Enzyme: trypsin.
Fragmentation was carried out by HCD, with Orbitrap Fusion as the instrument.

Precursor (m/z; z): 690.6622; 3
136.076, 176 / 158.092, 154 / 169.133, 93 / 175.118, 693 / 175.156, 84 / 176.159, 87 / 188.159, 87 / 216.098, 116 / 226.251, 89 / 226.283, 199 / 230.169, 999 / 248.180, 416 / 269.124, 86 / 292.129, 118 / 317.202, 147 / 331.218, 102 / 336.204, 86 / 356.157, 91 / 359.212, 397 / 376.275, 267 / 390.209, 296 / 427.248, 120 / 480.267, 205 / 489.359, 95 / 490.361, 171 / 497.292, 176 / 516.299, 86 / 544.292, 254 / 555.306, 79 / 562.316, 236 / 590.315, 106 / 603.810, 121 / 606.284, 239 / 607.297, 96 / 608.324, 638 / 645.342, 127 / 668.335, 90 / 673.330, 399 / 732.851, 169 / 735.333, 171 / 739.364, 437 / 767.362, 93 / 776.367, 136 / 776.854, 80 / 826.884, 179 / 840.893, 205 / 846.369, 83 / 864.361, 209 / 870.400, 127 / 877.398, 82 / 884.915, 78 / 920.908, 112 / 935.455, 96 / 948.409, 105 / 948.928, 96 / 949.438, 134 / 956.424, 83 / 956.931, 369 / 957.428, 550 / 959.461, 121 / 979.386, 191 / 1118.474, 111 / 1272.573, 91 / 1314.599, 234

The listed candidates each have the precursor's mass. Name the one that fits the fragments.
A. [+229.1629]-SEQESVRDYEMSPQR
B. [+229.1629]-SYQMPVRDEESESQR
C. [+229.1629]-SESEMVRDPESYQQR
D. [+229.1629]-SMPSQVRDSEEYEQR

Candidate B.

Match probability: 0.99
Labelled peaks: 136.08 [imm. Y]; 158.09 [y1-NH3]; 175.12 [y1]; 216.10 [int. SQ]; 230.17 [whole tag]; 292.13 [int. YQ]; 317.20 [b1]; 390.21 [y3]; 480.27 [b2]; 590.32 [b3-H2O]; 603.81 [b8^2]; 606.28 [y5]; 608.32 [b3]; 668.34 [b9^2]; 732.85 [b10^2]; 735.33 [y6]; 739.36 [b4]; 767.36 [b11-H2O^2]; 776.37 [b11^2]; 840.89 [b12^2]; 846.37 [y7-H2O]; 864.36 [y7]; 877.40 [y14^2]; 979.39 [y8]; 1118.47 [y9-NH3]; 1314.60 [y11-NH3]